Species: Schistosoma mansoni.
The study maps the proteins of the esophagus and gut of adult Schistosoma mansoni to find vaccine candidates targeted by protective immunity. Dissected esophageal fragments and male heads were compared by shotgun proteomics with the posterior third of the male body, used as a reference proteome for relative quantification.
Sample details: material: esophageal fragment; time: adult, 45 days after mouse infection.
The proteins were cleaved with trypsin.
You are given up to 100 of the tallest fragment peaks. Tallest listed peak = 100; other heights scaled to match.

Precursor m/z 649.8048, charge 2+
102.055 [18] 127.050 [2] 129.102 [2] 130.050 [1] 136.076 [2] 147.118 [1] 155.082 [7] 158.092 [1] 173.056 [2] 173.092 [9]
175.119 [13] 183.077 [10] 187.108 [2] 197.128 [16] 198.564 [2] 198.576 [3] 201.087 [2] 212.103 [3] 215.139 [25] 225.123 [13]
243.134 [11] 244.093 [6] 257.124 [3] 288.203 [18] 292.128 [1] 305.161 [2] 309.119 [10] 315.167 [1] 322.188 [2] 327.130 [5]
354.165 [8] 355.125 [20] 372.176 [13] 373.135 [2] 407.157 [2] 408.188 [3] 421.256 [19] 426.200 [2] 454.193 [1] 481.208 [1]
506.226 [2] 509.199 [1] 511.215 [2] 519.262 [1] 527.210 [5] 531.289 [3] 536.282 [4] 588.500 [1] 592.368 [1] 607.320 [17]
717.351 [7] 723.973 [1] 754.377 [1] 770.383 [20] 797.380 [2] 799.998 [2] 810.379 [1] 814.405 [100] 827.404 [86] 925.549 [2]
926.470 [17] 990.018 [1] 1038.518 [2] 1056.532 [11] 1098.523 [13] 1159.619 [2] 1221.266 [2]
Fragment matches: 175.119 -> y1+, 322.188 -> y2+, 421.256 -> y3+, 536.282 -> y4+, 607.320 -> y5+, 770.383 -> y6+, 827.404 -> y7+, 926.470 -> y8+, 1098.523 -> y10+, 201.087 -> b2+, 373.135 -> b4+, 158.092 -> y1-NH3+, 305.161 -> y2-NH3+, 519.262 -> y4-NH3+, 810.379 -> y7-NH3+, 183.077 -> b2-H2O+, 355.125 -> b4-H2O+, 454.193 -> b5-H2O+, 511.215 -> b6-H2O+, 102.055 -> a1+, 173.092 -> a2+, 173.056 -> internal GD, 244.093 -> internal AGD, 292.128 -> internal GYA, 407.157 -> internal GYAD, 136.076 -> imm(Y)
Rank 1: EAGDVGYADVFR
Confidence: very strong
Lower-ranked matches: none found
Formula: C57H83N15O20 | Calculated monoisotopic mass: 1297.5939 Da | Precursor error: +0.9 ppm | Share of listed intensity explained: 48% | Backbone bonds with an ion: 9 of 11 | Protein: Arginine/serine-rich splicing factor, putative (A0A5K4F676) | Position in protein: 140-151 | Species: Schistosoma mansoni
Apparently also in the isolation window: EIEIPGEQDLR (2+, m/z 649.83): 243.134 -> b2+, 288.203 -> y2+, 372.176 -> b3+, 531.289 -> y4+, 717.351 -> y6+, 814.405 -> y7+, 1056.532 -> y9+